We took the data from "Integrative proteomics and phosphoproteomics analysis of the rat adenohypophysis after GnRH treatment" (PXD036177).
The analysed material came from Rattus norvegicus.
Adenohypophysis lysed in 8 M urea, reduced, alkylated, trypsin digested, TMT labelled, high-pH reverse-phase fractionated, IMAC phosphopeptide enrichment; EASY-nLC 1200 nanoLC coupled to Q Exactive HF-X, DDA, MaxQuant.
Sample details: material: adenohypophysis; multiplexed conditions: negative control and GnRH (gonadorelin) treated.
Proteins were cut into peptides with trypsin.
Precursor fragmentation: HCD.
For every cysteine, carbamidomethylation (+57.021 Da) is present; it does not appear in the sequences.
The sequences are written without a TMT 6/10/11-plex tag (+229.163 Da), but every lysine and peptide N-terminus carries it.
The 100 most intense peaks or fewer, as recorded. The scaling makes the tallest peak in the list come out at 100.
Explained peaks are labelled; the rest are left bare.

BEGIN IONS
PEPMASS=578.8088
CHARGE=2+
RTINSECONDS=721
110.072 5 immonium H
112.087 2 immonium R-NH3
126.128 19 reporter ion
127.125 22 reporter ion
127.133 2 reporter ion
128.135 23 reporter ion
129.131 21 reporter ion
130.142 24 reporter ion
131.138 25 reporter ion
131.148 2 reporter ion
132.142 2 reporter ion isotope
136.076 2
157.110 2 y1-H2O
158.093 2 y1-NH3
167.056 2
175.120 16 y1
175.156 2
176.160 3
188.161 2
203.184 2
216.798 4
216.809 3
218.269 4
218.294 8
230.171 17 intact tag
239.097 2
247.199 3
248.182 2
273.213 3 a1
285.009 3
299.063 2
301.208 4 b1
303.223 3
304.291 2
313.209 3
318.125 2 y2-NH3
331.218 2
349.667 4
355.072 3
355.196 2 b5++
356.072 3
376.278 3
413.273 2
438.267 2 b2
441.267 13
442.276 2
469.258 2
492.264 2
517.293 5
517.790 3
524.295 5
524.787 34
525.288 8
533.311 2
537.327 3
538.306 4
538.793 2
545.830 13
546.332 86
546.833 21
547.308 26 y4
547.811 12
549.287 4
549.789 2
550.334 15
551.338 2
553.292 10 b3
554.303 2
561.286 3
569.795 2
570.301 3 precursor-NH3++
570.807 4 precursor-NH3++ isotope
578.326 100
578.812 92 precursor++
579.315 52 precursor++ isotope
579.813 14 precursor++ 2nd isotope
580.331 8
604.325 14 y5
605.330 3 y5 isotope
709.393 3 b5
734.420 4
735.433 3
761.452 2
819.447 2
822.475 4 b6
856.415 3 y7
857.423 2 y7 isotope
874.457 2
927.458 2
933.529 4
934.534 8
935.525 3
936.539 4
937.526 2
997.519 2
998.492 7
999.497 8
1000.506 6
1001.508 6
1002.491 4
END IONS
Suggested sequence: AHDGVLCR
Estimated probability: 99%
PTMs: only the fixed ones
Formula: C45[13C]4H82N15[15N]O14S
Theoretical neutral mass: 1155.6022 Da
Explained intensity: 47%
Backbone bonds with an ion: 7 of 7
Protein match: Notchless protein homolog 1 (Nle1, B2GV82)
Species: Rattus norvegicus